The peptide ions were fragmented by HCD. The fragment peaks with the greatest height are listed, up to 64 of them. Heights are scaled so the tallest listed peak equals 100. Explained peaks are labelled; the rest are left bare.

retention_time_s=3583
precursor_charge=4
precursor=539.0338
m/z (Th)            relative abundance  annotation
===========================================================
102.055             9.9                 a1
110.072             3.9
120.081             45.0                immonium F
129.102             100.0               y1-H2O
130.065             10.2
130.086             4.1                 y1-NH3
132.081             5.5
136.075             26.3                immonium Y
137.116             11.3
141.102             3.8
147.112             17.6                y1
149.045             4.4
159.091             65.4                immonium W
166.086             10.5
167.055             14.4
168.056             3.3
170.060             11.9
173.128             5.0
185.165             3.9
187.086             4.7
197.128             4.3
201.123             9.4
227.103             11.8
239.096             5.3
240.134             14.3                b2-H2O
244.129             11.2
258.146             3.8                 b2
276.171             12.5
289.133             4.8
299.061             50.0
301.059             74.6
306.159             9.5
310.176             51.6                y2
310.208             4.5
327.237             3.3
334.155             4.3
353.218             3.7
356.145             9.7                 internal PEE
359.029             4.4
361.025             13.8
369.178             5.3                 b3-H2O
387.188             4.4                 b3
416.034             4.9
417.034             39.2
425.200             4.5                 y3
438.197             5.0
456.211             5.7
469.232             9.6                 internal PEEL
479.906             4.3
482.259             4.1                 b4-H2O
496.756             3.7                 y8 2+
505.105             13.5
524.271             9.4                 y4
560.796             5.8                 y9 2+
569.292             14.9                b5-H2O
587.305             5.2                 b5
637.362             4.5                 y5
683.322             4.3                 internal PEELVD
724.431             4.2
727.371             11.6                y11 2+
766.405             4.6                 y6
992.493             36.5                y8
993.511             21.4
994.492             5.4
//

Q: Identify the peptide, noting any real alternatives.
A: {"EKEISLWFKPEELVDYK": "confident"}

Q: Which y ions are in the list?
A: y1, y2, y3, y4, y5, y6, y8, y9 and y11.

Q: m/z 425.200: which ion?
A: The m/z 425.200 peak is y3, meaning the last 3 residues (DYK), charge 1+.